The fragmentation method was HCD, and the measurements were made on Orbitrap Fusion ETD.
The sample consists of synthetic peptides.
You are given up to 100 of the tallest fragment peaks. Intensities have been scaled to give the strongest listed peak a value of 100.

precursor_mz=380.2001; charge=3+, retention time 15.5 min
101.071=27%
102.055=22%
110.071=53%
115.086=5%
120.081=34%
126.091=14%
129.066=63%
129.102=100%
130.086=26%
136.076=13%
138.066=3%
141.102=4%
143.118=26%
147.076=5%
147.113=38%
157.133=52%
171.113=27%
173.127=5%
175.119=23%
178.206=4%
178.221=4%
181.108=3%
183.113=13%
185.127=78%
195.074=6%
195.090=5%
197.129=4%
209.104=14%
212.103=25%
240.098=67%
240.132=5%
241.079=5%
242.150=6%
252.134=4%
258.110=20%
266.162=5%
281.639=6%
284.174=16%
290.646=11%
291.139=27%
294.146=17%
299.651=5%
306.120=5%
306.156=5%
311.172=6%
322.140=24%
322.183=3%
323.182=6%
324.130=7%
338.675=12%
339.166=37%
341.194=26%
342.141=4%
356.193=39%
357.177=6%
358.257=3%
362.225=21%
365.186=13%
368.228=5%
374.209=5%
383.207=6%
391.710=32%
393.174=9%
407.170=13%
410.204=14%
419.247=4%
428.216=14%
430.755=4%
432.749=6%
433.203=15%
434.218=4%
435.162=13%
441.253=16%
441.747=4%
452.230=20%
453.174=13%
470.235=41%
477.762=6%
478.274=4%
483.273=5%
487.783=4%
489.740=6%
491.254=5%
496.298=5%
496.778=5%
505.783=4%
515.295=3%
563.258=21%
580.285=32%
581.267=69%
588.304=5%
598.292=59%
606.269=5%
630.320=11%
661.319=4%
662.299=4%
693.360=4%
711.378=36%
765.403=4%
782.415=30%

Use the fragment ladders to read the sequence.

With m/z 380.2001 and charge 3+, the precursor has a neutral mass of 1137.578 Da.

y ladder from the C-terminus, baseline water + proton = 19.018:
y1 147.113: +128.095 = K
y2 284.174: +137.061 = H
y3 341.194: +57.020 = G
y4 470.235: +129.041 = E
y5 598.292: +128.057 = Q
y6 711.378: +113.086 = L/I
y7 782.415: +71.037 = A
Remainder from the last y ion to MH+: 356.17 = a stretch of undetermined residues

b series, read from the N-terminus, starting from a proton (1.007):
b2 258.110: +257.103 = maybe A + W, or C(+57.02) + P, or E + Q; order not shown
b3 357.177: +99.067 = V
b4 428.216: +71.039 = A

The steps fix <gap 257.103>VALQEGHK, where a mass stands for residues that they leave open. L is written for L/I.

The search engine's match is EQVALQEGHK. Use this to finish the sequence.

EQ accounts for the 257.103 gap (calc. 257.101).
Its calculated mass is 1137.578 Da, and the precursor gives 1137.578.

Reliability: 0.99
Peaks accounted for:
- y1-H2O, 129.102
- int. AL, 185.127
- y5-NH3, 581.267
- b2-H2O, 240.098
- y5, 598.292
- imm(H), 110.071
- int. AL-CO, 157.133
- y4, 470.235
- y6++, 356.193
- y1, 147.113
- b3-H2O, 339.166
- y6, 711.378
- y7++, 391.710
- y5-H2O, 580.285
- y7, 782.415
- int. VA, 171.113
- y5-NH3++, 291.139
- imm(Q), 101.071
- y1-NH3, 130.086
- y3, 341.194
- int. VA-CO, 143.118
- a1, 102.055
- b2, 258.110
- y4-H2O, 452.230
- y2, 284.174
- y8++, 441.253
- b4, 428.216
- b4-H2O, 410.204
- y5-H2O++, 290.646
- int. EGH, 324.130
- int. LQ, 242.150
- b3, 357.177
- y3-H2O, 323.182
- int. GH, 195.090
- b2-NH3, 241.079
- y5++, 299.651
- y2-H2O, 266.162
- int. EGH-H2O, 306.120
- y7-NH3, 765.403
- y8++ M+1, 441.747
- y6-H2O, 693.360